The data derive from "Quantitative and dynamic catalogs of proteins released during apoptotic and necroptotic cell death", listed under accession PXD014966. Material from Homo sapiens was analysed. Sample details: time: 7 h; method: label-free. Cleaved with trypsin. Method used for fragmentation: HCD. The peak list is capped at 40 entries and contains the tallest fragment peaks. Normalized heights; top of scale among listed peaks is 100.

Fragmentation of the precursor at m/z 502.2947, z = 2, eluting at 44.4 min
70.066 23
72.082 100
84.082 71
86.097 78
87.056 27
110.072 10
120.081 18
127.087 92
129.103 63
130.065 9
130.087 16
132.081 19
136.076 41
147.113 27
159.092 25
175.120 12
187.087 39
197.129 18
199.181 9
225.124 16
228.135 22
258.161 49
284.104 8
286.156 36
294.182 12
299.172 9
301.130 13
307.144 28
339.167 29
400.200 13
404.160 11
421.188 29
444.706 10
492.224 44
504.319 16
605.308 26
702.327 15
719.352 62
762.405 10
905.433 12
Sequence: KIEEPLFK (confidence 99%)
Elemental formula: C48H78N10O13 | Calculated monoisotopic mass: 1002.5750 Da | Species: Homo sapiens | Precursor neutral mass: 1002.575 Da | Stretches of unproven order: K1-I2, P5-L6
Peak annotations: 86.097 is immonium L/I, 84.082 is immonium K-NH3, 129.103 is y1-H2O, 147.113 is y1, 70.066 is immonium P, 120.081 is immonium F, 130.087 is y1-NH3, 504.319 is y4, 294.182 is y2, 762.405 is y6
Further peaks fit a co-eluting peptide: VWNLANC(cam)K (2+, m/z 502.75): 286.156 is b2, 307.144 is y2, 400.200 is b3, 421.188 is y3, 492.224 is y4, 605.308 is y5, 719.352 is y6, 905.433 is y7